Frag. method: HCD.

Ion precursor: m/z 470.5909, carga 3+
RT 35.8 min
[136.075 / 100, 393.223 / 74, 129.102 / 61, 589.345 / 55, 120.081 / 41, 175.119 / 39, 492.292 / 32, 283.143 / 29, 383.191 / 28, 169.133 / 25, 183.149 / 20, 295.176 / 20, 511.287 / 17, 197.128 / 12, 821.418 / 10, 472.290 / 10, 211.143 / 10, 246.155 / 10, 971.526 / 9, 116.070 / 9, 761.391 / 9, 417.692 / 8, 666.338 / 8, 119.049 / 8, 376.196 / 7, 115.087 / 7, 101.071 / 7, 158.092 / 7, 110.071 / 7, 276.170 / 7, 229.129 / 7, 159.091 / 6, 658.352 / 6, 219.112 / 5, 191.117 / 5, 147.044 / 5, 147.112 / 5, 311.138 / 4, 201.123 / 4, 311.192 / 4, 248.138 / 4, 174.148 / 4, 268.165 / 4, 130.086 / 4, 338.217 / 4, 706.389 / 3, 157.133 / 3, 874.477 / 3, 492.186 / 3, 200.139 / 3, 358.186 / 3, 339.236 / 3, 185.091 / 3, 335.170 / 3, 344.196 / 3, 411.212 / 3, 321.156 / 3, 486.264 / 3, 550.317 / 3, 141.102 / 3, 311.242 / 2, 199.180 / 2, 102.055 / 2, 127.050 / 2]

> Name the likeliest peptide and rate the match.
YFKPIGDPVFAR
Estimated confidence: almost certain
Not ruled out: -

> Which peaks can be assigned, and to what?
175.119  y1
246.155  y2
393.223  y3
492.292  y4
589.345  y5
295.176  y5++
761.391  y7
874.477  y8
971.526  y9
486.264  y9++
550.317  y10++
311.138  b2
706.389  b6
821.418  b7
411.212  b7++
158.092  y1-NH3
229.129  y2-NH3
376.196  y3-NH3
283.143  a2
169.133  internal-PV-CO
183.149  internal-PI-CO
191.117  internal-FA-CO
197.128  internal-PV
211.143  internal-PI
219.112  internal-FA
268.165  internal-PIG
276.170  internal-FK
339.236  internal-KPI
344.196  internal-PVF
383.191  internal-PIGD
120.081  F immonium
136.075  Y immonium

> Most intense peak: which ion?
At m/z 136.075 the ion is Y immonium, which denotes the immonium ion of tyrosine.

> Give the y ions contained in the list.
y1, y2, y3, y4, y5, y7, y8, y9 and y10.